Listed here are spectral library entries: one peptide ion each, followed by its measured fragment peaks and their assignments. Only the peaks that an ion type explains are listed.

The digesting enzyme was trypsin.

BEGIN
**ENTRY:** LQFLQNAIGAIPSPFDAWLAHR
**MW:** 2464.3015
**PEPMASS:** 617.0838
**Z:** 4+
101.071|0.154 Imm-Q
120.082|0.125 Imm-F
159.089|0.088 Imm-W
175.119|0.174 y1+
242.149|0.290 b2+
312.177|0.061 y2+
360.157|0.091 int(PFD)
383.216|0.115 y3+
389.218|0.162 b3+
496.300|0.133 y4+
502.307|0.066 b4+
630.363|0.091 b5+
682.378|0.162 y5+
727.376|0.063 b6-NH3+
744.401|0.142 b6+
753.414|0.268 y6+
798.411|0.071 b7-NH3+
815.443|0.221 b7+
868.442|0.282 y7+
1015.510|0.221 y8+
1112.563|1.000 y9+
1199.595|0.138 y10+
1296.649|0.770 y11+
END
Est. probability: 0.99

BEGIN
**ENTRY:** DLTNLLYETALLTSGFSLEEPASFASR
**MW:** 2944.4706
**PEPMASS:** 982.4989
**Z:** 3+
120.081|0.328 Imm-F
136.076|0.133 Imm-Y
175.120|0.106 y1+
201.122|0.242 a2+
330.167|0.080 b3+
333.184|0.087 y3+
426.201|0.089 b4-H2O+
444.212|0.090 b4+
480.263|0.072 y4+
540.268|0.089 b5-NH3+
557.293|0.266 b5+
567.294|0.087 y5+
653.350|0.084 b6-NH3+
670.380|0.131 b6+
735.379|1.000 y7+
816.409|0.078 b7-NH3+
833.441|0.075 b7+
864.419|0.475 y8+
975.454|0.085 y9-H2O+
993.464|0.783 y9+
1106.549|0.302 y10+
1116.562|0.169 b10-H2O+
1134.570|0.097 b10+
1193.582|0.388 y11+
1247.655|0.101 b11+
1340.652|0.119 y12+
1397.669|0.160 y13+
1484.704|0.135 y14+
1585.755|0.115 y15+
END
Est. probability: 0.99

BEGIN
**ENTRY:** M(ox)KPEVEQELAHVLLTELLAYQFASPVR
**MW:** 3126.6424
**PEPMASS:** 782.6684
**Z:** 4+
102.055|0.072 Imm-E
120.081|0.207 Imm-F
136.076|0.449 Imm-Y
175.119|0.073 y1+
276.138|0.101 b2+
292.130|0.110 int(YQ)
371.239|0.132 y3+
458.273|0.267 y4+
529.312|0.337 y5+
676.379|0.573 y6+
786.428|0.065 y7-H2O+
787.413|0.096 y7-NH3+
804.437|0.367 y7+
967.502|0.319 y8+
1038.539|0.199 y9+
1308.627|0.083 b11+
1407.697|0.169 b12+
1520.781|0.290 b13+
1633.867|0.329 b14+
1716.903|0.364 b15-H2O+
1734.909|0.177 b15+
1799.957|0.068 b16-CH4SO+
1835.961|0.078 a16+
1845.945|0.504 b16-H2O+
1863.955|1.000 b16+
1913.037|0.069 b17-CH4SO+
1949.045|0.115 a17+
1959.027|0.062 b17-H2O+
1977.039|0.751 b17+
2090.121|0.177 b18+
2161.158|0.218 b19+
END
Est. probability: 0.98